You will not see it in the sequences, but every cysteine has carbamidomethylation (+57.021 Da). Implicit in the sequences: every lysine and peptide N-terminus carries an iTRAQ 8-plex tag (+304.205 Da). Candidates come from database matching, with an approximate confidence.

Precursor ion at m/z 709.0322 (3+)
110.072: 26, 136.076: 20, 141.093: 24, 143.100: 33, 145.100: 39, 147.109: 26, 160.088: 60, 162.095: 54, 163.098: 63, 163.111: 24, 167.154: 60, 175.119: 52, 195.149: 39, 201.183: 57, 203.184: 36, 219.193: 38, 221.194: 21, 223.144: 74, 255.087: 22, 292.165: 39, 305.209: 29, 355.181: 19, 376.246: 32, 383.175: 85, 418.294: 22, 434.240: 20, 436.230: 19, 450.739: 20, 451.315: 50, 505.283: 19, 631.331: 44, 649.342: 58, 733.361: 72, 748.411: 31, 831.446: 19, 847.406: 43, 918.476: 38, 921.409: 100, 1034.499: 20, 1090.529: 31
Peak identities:
y1: 175.119
y3: 436.230
y6: 733.361
y7: 847.406
y10: 1090.529
b1: 376.246
b2: 505.283
b4: 649.342
b5: 748.411
b4-H2O: 631.331
b6-H2O: 831.446
b7-H2O: 918.476
Sequence: AEGSVTSVGSVNPAENFR
Confidence in the match: 0.99
Formula: C83[13C]7H145N26[15N]O32
Matched intensity: 29%
Bonds covered: 9 of 17
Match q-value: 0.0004
Protein's organism: Homo sapiens
Measured neutral mass: 2124.075 Da
Termini: one end was not made by the enzyme
Residues the ladder does not order: G3-S4, T6-V8, G9-V11, P13-E15, N16-F17

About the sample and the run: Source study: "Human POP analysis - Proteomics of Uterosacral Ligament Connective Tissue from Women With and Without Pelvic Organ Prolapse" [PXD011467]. The sample is from Homo sapiens. Sample conditions: material: uterosacral ligament connective tissue. The sample was digested using trypsin. Analysis was carried out on Q Exactive.